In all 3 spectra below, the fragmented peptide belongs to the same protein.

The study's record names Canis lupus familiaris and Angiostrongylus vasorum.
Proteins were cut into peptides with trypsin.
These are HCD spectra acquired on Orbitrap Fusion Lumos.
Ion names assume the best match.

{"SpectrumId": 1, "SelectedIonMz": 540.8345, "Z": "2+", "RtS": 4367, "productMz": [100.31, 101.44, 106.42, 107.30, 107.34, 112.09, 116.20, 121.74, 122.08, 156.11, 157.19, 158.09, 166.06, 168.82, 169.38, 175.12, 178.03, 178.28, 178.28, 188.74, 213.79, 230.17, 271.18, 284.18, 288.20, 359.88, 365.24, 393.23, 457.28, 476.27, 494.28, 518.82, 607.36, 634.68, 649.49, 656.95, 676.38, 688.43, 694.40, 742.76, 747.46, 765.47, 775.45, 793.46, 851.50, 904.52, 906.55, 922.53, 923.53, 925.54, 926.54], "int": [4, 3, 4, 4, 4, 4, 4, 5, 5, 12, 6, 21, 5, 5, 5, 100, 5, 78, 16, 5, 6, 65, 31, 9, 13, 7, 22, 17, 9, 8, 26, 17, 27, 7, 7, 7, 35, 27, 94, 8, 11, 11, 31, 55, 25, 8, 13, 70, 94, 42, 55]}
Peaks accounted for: 175.12 (y1+ +R); 288.20 (y2+ +L); 688.43 (y6+); 393.23 (b1+ +[+229.1629]-Y); 494.28 (b2+ +T); 607.36 (b3+ +I); 694.40 (b4+ +S); 793.46 (b5+ +V); 906.55 (b6+ +L); 158.09 (y1-NH3+); 271.18 (y2-NH3+); 457.28 (y4-NH3+); 476.27 (b2-H2O+); 676.38 (b4-H2O+); 775.45 (b5-H2O+); 365.24 (a1+); 765.47 (a5+); 112.09 (immonium R-NH3); 230.17 (intact tag)
Interpretation: [+229.1629]-YTISVLR
Confidence: 99%
Next best: none close

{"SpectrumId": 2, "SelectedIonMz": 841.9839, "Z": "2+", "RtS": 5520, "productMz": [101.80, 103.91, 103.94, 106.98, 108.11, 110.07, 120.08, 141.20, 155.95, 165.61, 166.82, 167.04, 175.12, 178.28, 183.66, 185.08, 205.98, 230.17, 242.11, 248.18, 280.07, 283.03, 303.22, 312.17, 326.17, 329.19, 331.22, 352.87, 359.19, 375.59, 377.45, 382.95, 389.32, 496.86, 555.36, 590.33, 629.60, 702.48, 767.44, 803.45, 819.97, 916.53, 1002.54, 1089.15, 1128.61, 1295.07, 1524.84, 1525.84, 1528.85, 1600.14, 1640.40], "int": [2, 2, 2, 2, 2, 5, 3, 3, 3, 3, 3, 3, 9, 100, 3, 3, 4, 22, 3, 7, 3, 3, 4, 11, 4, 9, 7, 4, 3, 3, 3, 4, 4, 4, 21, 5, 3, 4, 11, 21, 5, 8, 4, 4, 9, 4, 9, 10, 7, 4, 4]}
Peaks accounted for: 175.12 (y1+ +R); 329.19 (y3+ +PG); 555.36 (y5+ +LL); 767.44 (y7+ +PD); 331.22 (b1+ +[+229.1629]-T); 590.33 (b4+ +ATS); 803.45 (b6+ +VN); 916.53 (b7+ +I); 1128.61 (b9+ +PD); 312.17 (y3-NH3+); 303.22 (a1+); 326.17 (internal IPD); 359.19 (internal ATSV); 230.17 (intact tag)
Interpretation: [+229.1629]-TATSVNIPDLLPGR
Confidence: 99%
Next best: none close

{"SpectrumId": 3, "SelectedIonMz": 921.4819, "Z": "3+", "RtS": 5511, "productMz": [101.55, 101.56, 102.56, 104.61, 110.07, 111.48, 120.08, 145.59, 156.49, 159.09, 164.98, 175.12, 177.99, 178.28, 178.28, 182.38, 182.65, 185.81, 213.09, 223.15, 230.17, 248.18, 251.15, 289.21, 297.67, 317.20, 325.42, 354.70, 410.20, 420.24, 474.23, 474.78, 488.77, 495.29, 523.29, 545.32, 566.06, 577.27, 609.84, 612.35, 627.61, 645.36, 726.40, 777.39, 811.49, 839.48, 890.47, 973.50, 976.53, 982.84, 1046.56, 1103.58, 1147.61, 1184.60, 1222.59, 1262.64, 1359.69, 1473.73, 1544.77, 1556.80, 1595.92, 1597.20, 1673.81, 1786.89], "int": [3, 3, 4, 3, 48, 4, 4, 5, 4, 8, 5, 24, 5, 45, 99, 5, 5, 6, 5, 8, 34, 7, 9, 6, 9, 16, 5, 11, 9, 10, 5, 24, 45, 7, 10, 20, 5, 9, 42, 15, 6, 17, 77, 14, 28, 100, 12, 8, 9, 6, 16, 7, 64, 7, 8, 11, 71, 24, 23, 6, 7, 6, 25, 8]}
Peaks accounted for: 175.12 (y1+ +R); 577.27 (y4+ +SWE); 777.39 (y6+ +TV); 890.47 (y7+ +L); 1046.56 (y9+ +GV); 1147.61 (y10+ +T); 1262.64 (y11+ +D); 1359.69 (y12+ +P); 1473.73 (y13+ +N); 1544.77 (y14+ +A); 1673.81 (y15+ +E); 1786.89 (y16+ +L); 317.20 (b1+ +[+229.1629]-S); 612.35 (b4+ +PPT); 726.40 (b5+ +N); 839.48 (b6+ +L); 976.53 (b7+ +H); 488.77 (b7++); 545.32 (b8++ +L); 609.84 (b9++ +E); 645.36 (b10++ +A); 289.21 (a1+); 811.49 (a6+); 213.09 (internal PD); 223.15 (internal LH-CO); 251.15 (internal LH); 410.20 (internal PPTN); 523.29 (internal PPTNL); 110.07 (immonium H); 159.09 (immonium W); 230.17 (intact tag)
Interpretation: [+229.1629]-SPPTNLHLEANPDTGVLTVSWER
Confidence: 99%
Next best: none close

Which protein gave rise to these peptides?
Fibronectin (FN1, Q28275, Canis lupus).